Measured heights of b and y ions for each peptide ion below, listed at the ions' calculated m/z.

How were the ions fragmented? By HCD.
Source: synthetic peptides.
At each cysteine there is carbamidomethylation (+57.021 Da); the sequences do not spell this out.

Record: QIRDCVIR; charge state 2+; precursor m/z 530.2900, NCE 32
175.119 999 y1
242.150 22 b2
288.203 128 y2
337.158 42 b5²⁺
386.692 58 b6²⁺
387.271 85 y3
398.251 61 b3
409.719 53 y6²⁺
466.261 97 y7²⁺
513.278 839 b4
547.302 626 y4
662.329 345 y5
673.309 134 b5
772.377 406 b6
818.430 24 y6
885.461 430 b7

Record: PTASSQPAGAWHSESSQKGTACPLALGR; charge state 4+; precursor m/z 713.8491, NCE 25
175.119 26 y1
199.108 383 b2
232.140 35 y2
270.145 129 b3
313.703 50 y6²⁺
345.224 28 y3
357.177 122 b4
393.718 47 y7²⁺
416.262 70 y4
444.209 34 b5
508.271 14 y10²⁺
529.346 22 y5
572.267 185 b6
596.281 103 b12²⁺
600.300 160 y17³⁺
626.398 404 y6
632.294 19 b19³⁺
636.348 22 y12²⁺
639.797 36 b13²⁺
662.327 48 y18³⁺
665.977 25 b20³⁺
669.320 17 b7
679.864 21 y13²⁺
686.006 21 y19³⁺
689.656 47 b21³⁺
704.318 51 b14²⁺
723.380 101 y14²⁺
728.692 38 y21³⁺
740.357 18 b8
742.999 51 b22³⁺
747.834 29 b15²⁺
761.043 999 y22³⁺
786.429 178 y7
787.901 55 y15²⁺
797.379 21 b9
803.729 61 y23³⁺
813.045 16 b24³⁺
831.417 335 y16²⁺
832.740 149 y24³⁺
855.379 55 b17²⁺
857.466 110 y8
861.750 270 y25³⁺
868.416 68 b10
874.419 24 b26³⁺
885.430 580 y26³⁺
899.947 170 y17²⁺
919.112 241 y27³⁺
958.514 65 y9
992.987 95 y18²⁺
1015.535 204 y10
1028.505 38 y19²⁺
1054.495 43 b11
1057.016 93 y20²⁺
1092.534 27 y21²⁺
1141.061 448 y22²⁺
1143.630 25 y11
1248.606 12 y24²⁺
1445.753 17 y14

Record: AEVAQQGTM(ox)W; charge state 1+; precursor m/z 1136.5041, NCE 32
201.087 615 b2
300.155 999 b3
352.133 753 y2
371.193 547 b4
453.180 204 y3
499.251 527 b5
627.310 326 b6
638.260 414 y5
766.319 172 y6
785.379 97 b8

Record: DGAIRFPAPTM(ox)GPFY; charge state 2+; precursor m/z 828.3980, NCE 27
173.056 28 b2
182.081 11 y1
244.093 141 b3
329.150 54 y2
357.177 32 b4
426.202 218 y3
463.248 3 b9²⁺
483.224 267 y4
513.278 271 b5
513.772 10 b10²⁺
587.290 18 b11²⁺
615.800 89 b12²⁺
630.259 98 y5
650.313 9 y11²⁺
660.346 297 b6
664.327 68 b13²⁺
706.855 22 y12²⁺
731.307 27 y6
737.861 91 b14²⁺
757.399 47 b7
828.436 999 b8
899.397 45 y8
925.489 30 b9
996.450 165 y9
1026.537 152 b10
1143.518 94 y10
1173.572 313 b11
1230.594 259 b12
1299.619 104 y11
1412.703 11 y12
1474.715 13 b14

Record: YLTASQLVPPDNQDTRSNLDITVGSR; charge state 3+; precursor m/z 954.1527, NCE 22
277.155 18 b2
378.202 16 b3
449.239 5 b4
536.271 12 b5
632.373 6 y6
659.857 12 y12²⁺
664.330 25 b6
777.414 62 b7
838.422 18 y15²⁺
860.484 12 y8
876.483 169 b8
895.935 9 y16²⁺
944.461 20 y17²⁺
992.988 999 y18²⁺
1042.522 155 y19²⁺
1099.064 79 y20²⁺
1206.609 37 y22²⁺
1242.128 15 y23²⁺
1292.652 15 y24²⁺

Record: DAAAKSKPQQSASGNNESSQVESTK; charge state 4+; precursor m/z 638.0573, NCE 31
147.113 58 y1
187.071 102 b2
248.160 58 y2
258.108 168 b3
329.146 93 b4
335.193 229 y3
346.185 31 y6²⁺
389.701 51 y7²⁺
424.218 28 b13³⁺
433.217 43 y8²⁺
457.241 26 b5
464.235 251 y4
481.239 28 b15³⁺
497.738 15 y9²⁺
519.253 186 b16³⁺
544.273 21 b6
556.788 33 b11²⁺
562.268 165 b17³⁺
563.304 354 y5
591.278 54 b18³⁺
592.307 132 b12²⁺
620.289 32 b19³⁺
635.823 140 b13²⁺
664.334 137 b14²⁺
672.367 56 b7
691.362 199 y6
721.355 583 b15²⁺
778.377 908 b16²⁺
778.394 908 y7
842.898 79 b17²⁺
865.426 999 y8
886.414 23 b18²⁺
993.959 26 b20²⁺
994.469 108 y9

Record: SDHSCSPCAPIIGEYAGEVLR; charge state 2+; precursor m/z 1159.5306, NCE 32
175.119 165 y1
288.203 71 y2
340.125 347 b3
387.271 62 y3
427.157 292 b4
573.336 99 y5
587.188 232 b5
644.373 124 y6
674.220 440 b6
771.273 70 b7
807.436 249 y7
931.303 154 b8
936.479 70 y8
993.500 401 y9
1002.340 382 b9
1058.501 303 y19²⁺
1106.584 269 y10
1212.477 143 b11
1316.721 939 y12
1325.561 84 b12
1387.758 203 y13
1547.789 130 y14
1644.841 999 y15
1731.873 306 y16
1891.904 166 y17
1978.936 123 y18

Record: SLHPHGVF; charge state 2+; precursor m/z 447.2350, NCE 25
166.086 504 y1
201.123 236 b2
265.155 99 y2
286.651 44 b5²⁺
315.161 502 b6²⁺
322.176 22 y3
338.182 476 b3
347.177 999 y6²⁺
364.696 621 b7²⁺
403.719 90 y7²⁺
435.235 12 b4
459.235 258 y4
556.288 497 y5
572.294 184 b5
629.315 454 b6
693.347 249 y6
728.384 309 b7

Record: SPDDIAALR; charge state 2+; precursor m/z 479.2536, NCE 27
175.119 75 y1
185.092 251 b2
288.203 36 y2
300.119 106 b3
359.240 136 y3
415.146 183 b4
430.277 526 y4
435.738 999 y8²⁺
528.230 80 b5
543.361 200 y5
599.267 21 b6
658.388 264 y6
773.415 619 y7
783.388 18 b8
870.468 40 y8